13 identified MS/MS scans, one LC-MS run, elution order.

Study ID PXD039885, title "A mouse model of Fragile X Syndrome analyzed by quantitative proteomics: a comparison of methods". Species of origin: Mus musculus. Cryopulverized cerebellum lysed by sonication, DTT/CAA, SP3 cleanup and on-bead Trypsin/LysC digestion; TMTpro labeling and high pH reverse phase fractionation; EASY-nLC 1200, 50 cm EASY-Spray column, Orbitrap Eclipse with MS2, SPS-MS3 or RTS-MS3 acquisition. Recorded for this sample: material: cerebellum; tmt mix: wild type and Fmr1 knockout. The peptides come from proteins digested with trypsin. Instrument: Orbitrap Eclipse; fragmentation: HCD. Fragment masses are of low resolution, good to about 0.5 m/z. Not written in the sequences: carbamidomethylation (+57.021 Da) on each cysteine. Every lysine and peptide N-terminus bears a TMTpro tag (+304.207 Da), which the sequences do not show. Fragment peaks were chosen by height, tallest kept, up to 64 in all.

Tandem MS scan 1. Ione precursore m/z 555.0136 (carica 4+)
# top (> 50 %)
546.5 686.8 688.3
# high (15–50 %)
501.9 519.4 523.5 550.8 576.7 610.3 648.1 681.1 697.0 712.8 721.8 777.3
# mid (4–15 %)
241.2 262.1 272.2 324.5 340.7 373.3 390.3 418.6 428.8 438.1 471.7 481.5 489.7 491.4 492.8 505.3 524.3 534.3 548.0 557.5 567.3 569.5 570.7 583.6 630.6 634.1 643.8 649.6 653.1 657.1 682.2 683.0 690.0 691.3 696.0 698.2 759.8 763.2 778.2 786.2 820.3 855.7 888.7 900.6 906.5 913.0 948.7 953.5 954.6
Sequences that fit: {"ADRESRYEEEEEQSR": "near certain, 99%"}
Mass error: -0.6 ppm
Intensity explained: 31%
Ions assigned:
mz,ion
262.1,y2
390.3,y3
519.4,y4
648.1,y5
777.3,y6
906.5,y7
721.8,y11^2+
786.2,y12^2+
576.7,y13^3+
491.4,b2
567.3,b11^3+
610.3,b12^3+
653.1,b13^3+
373.3,y3-NH3
550.8,precursor-H2O^4+
778.2,y6 M+1

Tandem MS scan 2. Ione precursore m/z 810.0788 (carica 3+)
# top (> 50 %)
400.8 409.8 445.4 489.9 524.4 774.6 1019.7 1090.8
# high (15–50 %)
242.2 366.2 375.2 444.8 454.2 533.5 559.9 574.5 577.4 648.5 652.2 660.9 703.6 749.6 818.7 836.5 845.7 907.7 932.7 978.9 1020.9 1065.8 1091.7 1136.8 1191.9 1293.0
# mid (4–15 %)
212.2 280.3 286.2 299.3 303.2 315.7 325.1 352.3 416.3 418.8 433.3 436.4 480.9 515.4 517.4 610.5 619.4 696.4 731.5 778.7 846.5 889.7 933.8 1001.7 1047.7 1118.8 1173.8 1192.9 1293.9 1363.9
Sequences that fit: {"QGSATSAASATTASSAAEGTLQR": "near certain, 99%"}
Mass error: -0.7 ppm
Intensity explained: 60%
Ions assigned:
mz,ion
303.2,y2
574.5,y5
703.6,y6
352.3,y6^2+
774.6,y7
845.7,y8
932.7,y9
1019.7,y10
1090.8,y11
1191.9,y12
1293.0,y13
1363.9,y14
577.4,b3
648.5,b4
325.1,b4^2+
749.6,b5
836.5,b6
418.8,b6^2+
907.7,b7
978.9,b8
489.9,b8^2+
1065.8,b9
533.5,b9^2+
1136.8,b10
619.4,b11^2+
1001.7,y10-H2O
1173.8,y12-H2O
731.5,b5-H2O
818.7,b6-H2O
889.7,b7-H2O
1047.7,b9-H2O
1118.8,b10-H2O or b22-H2O^2+
846.5,y8 M+1
933.8,y9 M+1
1020.9,y10 M+1
1091.7,y11 M+1
1192.9,y12 M+1
1293.9,y13 M+1

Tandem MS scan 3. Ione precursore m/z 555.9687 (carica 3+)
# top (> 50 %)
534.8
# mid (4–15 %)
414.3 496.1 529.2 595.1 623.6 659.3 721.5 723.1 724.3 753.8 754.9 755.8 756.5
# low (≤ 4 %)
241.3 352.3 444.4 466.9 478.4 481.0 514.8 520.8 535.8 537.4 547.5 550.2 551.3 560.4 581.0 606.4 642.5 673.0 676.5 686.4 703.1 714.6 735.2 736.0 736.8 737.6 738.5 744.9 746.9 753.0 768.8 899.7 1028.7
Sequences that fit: {"RLEQEIDGVM(+15.99)R": "very likely, 90%"}
Mass error: +0.1 ppm
Intensity explained: 11%
Ions assigned:
mz,ion
478.4,y4
481.0,b5^2+
595.1,b7^2+
623.6,b8^2+
673.0,b9^2+
550.2,precursor-H2O^3+

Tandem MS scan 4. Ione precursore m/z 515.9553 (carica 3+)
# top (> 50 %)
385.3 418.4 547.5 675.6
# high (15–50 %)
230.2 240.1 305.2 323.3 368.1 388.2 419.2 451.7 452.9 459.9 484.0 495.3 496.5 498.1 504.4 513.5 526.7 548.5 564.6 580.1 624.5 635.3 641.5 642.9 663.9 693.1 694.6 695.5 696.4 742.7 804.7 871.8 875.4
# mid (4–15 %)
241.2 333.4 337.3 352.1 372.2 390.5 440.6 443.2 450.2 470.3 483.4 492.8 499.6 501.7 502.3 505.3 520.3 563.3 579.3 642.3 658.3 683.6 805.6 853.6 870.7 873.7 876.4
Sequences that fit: {"LEQETQQPLR": "near certain, 99%"}
Mass error: -2.7 ppm
Intensity explained: 41%
Ions assigned:
mz,ion
385.3,y3
513.5,y4
641.5,y5
742.7,y6
871.8,y7
418.4,b1
547.5,b2
675.6,b3
804.7,b4
496.5,y4-NH3
390.5,a1
419.2,b1 M+1
548.5,b2 M+1
642.3,y5 M+1
805.6,b4 M+1

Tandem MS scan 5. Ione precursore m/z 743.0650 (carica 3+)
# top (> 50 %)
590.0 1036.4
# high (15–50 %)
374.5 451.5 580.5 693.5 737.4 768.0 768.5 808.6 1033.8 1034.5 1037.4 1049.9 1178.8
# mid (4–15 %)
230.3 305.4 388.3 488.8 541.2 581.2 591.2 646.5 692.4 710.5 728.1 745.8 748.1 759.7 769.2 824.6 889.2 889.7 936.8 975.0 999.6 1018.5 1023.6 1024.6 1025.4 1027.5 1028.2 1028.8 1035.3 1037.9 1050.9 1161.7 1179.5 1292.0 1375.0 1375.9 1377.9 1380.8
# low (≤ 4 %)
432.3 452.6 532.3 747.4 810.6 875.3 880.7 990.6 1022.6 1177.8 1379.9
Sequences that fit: {"GGRGDTGSADIQDLEK": "near certain, 99%"}
Mass error: -0.3 ppm
Intensity explained: 51%
Ions assigned:
mz,ion
451.5,y1
580.5,y2
693.5,y3
808.6,y4
936.8,y5
1049.9,y6
1379.9,y10
747.4,b5
374.5,b5^2+
1178.8,b10
590.0,b10^2+
646.5,b11^2+
710.5,b12^2+
768.0,b13^2+
824.6,b14^2+
889.2,b15^2+
1161.7,b10-NH3
737.4,precursor-H2O^3+
452.6,y1 M+1
1050.9,y6 M+1

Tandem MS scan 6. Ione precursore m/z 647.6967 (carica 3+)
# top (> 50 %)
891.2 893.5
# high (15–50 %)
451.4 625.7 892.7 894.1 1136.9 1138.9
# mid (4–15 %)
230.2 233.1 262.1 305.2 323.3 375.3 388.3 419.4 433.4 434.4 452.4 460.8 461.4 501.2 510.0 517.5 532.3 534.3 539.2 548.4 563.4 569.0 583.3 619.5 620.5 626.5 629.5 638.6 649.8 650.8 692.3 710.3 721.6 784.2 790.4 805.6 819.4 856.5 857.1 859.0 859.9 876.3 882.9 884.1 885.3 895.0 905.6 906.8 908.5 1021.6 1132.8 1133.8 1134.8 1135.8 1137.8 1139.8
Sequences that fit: {"EEEISELKAER": "near certain, 99%"}
Mass error: -1.5 ppm
Intensity explained: 20%
Ions assigned:
mz,ion
375.3,y3
1136.9,y7
569.0,y7^2+
625.7,y8^2+
563.4,b2
805.6,b4
892.7,b5
1021.6,b6
784.2,b8^2+
884.1,b10^2+
1137.8,y7 M+1

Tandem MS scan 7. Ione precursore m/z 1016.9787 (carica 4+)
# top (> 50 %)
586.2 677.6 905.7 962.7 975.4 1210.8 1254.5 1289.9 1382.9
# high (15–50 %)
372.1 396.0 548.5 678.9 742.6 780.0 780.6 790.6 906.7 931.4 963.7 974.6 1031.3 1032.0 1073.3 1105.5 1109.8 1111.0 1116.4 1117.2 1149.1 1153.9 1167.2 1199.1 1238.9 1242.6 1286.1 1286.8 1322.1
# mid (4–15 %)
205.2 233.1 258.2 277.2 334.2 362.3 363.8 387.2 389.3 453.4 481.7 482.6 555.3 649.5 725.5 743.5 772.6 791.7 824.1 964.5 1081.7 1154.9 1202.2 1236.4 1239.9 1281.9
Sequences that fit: {"GGEELDGFEGEASSTSM(+15.99)ISGASSPYQPTTEPVSQRR": "near certain, 99%"}
Mass error: -0.5 ppm
Intensity explained: 61%
Ions assigned:
mz,ion
742.6,y6
372.1,y6^2+
586.2,y10^2+
931.4,y17^2+
974.6,y18^2+
1031.3,y19^2+
1199.1,y22^2+
1286.1,y24^2+
362.3,b1
548.5,b3
677.6,b4
790.6,b5
396.0,b5^2+
905.7,b6
962.7,b7
1109.8,b8
1238.9,b9
1167.2,b21^2+
1210.8,b22^2+
1254.5,b23^2+
1281.9,y11-NH3
772.6,b5-H2O
649.5,a4
1081.7,a8
743.5,y6 M+1
791.7,b5 M+1
906.7,b6 M+1
963.7,b7 M+1
1111.0,b8 M+1
1239.9,b9 M+1

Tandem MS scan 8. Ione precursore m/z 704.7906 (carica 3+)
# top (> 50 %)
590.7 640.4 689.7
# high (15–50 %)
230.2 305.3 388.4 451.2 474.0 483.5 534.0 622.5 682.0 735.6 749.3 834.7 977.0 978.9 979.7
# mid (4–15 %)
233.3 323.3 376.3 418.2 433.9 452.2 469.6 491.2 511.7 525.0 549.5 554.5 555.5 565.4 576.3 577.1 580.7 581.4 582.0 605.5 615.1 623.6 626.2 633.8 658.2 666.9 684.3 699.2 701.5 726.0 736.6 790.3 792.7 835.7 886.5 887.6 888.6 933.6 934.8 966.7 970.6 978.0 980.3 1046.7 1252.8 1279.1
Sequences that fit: {"KEVTIVVLGNK": "near certain, 99%"}
Mass error: +0.0 ppm
Intensity explained: 54%
Ions assigned:
mz,ion
451.2,y1
565.4,y2
622.5,y3
735.6,y4
834.7,y5
418.2,y5^2+
933.6,y6
1046.7,y7
433.9,b2^2+
483.5,b3^2+
534.0,b4^2+
590.7,b5^2+
1279.1,b6
640.4,b6^2+
689.7,b7^2+
605.5,y3-NH3
615.1,y9-H2O^2+
699.2,precursor-H2O^3+
452.2,y1 M+1
623.6,y3 M+1
835.7,y5 M+1

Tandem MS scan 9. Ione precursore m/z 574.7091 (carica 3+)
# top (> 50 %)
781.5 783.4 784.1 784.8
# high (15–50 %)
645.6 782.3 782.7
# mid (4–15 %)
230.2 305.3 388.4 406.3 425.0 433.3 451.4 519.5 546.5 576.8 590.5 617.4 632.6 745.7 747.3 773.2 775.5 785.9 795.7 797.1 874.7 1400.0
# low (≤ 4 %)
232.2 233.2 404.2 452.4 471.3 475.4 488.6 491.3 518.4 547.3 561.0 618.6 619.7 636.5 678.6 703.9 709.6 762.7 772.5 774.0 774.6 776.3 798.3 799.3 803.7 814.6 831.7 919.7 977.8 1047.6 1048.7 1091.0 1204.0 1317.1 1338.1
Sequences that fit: {"TIILEQLRK": "very likely, 90%"}
Mass error: -0.3 ppm
Intensity explained: 15%
Ions assigned:
mz,ion
451.4,y1
425.0,y4^2+
977.8,y5
1091.0,y6
1204.0,y7
1317.1,y8
406.3,b1
519.5,b2
632.6,b3
745.7,b4
874.7,b5
636.5,b8^2+
433.3,y1-H2O
590.5,y2-NH3
452.4,y1 M+1

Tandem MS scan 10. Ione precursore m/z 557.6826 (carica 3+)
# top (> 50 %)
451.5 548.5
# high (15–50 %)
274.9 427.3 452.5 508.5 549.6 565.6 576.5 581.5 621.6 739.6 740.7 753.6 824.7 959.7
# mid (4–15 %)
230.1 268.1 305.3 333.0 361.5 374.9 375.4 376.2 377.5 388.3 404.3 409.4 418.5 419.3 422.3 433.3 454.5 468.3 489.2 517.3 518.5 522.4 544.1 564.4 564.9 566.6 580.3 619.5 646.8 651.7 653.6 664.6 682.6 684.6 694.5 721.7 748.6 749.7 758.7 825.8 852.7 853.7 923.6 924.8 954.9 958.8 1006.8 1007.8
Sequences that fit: {"AISYLATVPK": "near certain, 99%"}
Mass error: -0.2 ppm
Intensity explained: 35%
Ions assigned:
mz,ion
451.5,y1
274.9,y2^2+
748.6,y4
576.5,b3
739.6,b4
852.7,b5
923.6,b6
1006.8,b7-H2O
548.5,y2 or a3
452.5,y1 M+1
740.7,b4 M+1

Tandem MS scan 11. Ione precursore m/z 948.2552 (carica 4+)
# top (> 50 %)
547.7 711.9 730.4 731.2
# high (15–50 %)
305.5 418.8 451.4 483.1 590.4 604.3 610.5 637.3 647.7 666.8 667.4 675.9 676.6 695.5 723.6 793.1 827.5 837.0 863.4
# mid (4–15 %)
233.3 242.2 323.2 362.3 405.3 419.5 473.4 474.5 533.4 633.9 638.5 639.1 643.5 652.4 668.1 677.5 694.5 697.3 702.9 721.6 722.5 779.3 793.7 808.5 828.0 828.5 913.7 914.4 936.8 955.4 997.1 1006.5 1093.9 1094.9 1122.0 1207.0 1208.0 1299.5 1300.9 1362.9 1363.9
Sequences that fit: {"PAHILQEISGAYSATTTITAPPSGGQQNGGEK": "near certain, 99%"}
Mass error: +2.3 ppm
Intensity explained: 46%
Ions assigned:
mz,ion
451.4,y1
694.5,y4
808.5,y5
1362.9,y11
730.4,y12^2+
473.4,b2
610.5,b3
305.5,b3^2+
723.6,b4
362.3,b4^2+
418.8,b5^2+
483.1,b6^2+
1093.9,b7
547.7,b7^2+
604.3,b8^2+
647.7,b9^2+
711.9,b11^2+
793.1,b12^2+

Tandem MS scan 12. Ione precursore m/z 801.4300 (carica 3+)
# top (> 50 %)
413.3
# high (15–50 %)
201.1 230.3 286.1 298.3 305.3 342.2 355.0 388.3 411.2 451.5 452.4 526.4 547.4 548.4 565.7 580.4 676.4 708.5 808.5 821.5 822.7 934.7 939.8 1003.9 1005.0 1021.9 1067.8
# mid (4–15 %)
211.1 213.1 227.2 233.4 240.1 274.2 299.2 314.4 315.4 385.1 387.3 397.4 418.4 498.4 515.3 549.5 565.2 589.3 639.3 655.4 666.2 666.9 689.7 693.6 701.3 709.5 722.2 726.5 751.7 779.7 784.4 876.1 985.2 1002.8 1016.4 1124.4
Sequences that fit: {"FQQILSWQQMDQNK": "near certain, 99%"}
Mass error: -1.2 ppm
Intensity explained: 28%
Ions assigned:
mz,ion
451.5,y1
693.6,y3
808.5,y4
1067.8,y6
580.4,b2
708.5,b3
821.5,b4
934.7,b5
1021.9,b6
547.4,y2-H2O
548.4,y2-NH3
549.5,y2-NH3 M+1
709.5,b3 M+1

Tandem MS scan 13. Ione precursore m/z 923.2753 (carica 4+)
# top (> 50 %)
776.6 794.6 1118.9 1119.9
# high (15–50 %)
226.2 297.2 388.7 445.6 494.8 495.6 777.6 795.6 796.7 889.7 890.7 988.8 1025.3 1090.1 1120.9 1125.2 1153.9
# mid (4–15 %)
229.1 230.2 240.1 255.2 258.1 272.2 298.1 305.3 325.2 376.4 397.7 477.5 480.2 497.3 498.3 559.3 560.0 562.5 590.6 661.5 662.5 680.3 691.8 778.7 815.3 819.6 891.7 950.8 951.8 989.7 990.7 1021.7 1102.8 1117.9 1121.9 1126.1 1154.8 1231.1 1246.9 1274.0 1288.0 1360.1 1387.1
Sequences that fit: {"ATLADIVEQLQEKEAGPGIPAGVPSLPQPR": "near certain, 99%"}
Mass error: +1.9 ppm
Intensity explained: 39%
Ions assigned:
mz,ion
272.2,y2
497.3,y4
794.6,y7
397.7,y7^2+
950.8,y9
1021.7,y10
1118.9,y11
1102.8,y19^2+
376.4,b1
477.5,b2
590.6,b3
661.5,b4
776.6,b5
889.7,b6
445.6,b6^2+
988.8,b7
1117.9,b8
562.5,a3
777.6,b5 M+1
951.8,y9 M+1